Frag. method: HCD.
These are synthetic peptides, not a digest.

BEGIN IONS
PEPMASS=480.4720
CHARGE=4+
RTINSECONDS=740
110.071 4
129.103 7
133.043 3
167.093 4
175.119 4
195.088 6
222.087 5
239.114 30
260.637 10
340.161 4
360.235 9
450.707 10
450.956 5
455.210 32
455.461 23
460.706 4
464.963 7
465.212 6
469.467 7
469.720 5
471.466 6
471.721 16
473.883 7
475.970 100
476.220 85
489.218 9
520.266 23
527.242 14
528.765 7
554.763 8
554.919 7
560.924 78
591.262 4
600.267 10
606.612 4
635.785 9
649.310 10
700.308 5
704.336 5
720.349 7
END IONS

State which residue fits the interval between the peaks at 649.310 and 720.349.
Observed 71.039, residue mass 71.037, matched to alanine (A).

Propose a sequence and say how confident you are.
- THTGERPYPC(+57.02)AEC(+57.02)GKR (99%)

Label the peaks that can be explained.
y1 +R 175.12, y3 +GK 360.24, y4 +C(+57.02) 520.27, y4(2+) 260.64, y5 +E 649.31, y6 +A 720.35, y8(2+) +PC(+57.02) 489.22, y13(3+) 527.24, y14(3+) +T 560.92, y15(3+) +H 606.61, y15(4+) 455.21, b2 +TH 239.11, b3 +T 340.16, b8(2+) 471.72, b10(2+) +PC(+57.02) 600.27, b11(2+) +A 635.79, b12(2+) +E 700.31, b10-H2O(2+) 591.26, prec-H2O(4+) 475.97, prec-NH3(4+) 476.22, imm H 110.07, imm C(cam) 133.04, y15(4+)+i 455.46